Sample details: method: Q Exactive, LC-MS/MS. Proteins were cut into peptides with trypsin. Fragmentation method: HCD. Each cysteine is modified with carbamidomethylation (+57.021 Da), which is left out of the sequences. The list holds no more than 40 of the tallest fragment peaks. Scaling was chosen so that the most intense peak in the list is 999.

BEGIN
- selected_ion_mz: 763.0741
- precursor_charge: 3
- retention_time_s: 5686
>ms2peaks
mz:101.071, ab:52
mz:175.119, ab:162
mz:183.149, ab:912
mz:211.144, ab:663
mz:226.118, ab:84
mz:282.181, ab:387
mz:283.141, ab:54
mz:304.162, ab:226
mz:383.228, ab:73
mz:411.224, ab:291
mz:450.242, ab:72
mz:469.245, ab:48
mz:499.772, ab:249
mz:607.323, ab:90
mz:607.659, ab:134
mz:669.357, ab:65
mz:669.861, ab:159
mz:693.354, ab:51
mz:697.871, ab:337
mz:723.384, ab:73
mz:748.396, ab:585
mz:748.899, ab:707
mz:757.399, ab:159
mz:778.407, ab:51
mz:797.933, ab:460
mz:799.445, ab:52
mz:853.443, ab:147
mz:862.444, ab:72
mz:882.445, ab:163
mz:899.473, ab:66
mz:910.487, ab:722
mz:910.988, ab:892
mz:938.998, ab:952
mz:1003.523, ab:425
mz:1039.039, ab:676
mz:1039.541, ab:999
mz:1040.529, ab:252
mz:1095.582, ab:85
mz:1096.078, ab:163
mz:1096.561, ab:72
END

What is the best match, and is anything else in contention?
PLAEGPQVTGPIEVPAARAEER, probability 0.99

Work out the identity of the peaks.
101.071 (imm Q) | 175.119 (y1) | 183.149 (a2) | 211.144 (b2) | 226.118 (int PQ) | 282.181 (b3) | 283.141 (int GPQ) | 304.162 (y2) | 383.228 (a4) | 411.224 (b4) | 450.242 (y8++) | 499.772 (y9++) | 669.357 (y12++) | 693.354 (b7) | 697.871 (y13++) | 748.396 (y14++) | 748.899 (y14++ isotope) | 757.399 (precursor-NH3+++) | 797.933 (y15++) | 853.443 (y16-NH3++) | 882.445 (y8-NH3) | 899.473 (y8) | 910.487 (y17++) | 910.988 (y17++ isotope) | 938.998 (y18++) | 1003.523 (y19++) | 1039.039 (y20++) | 1039.541 (y20++ isotope) | 1095.582 (y21++) | 1096.078 (y21++ isotope)

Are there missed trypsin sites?
Yes, 1: after R18.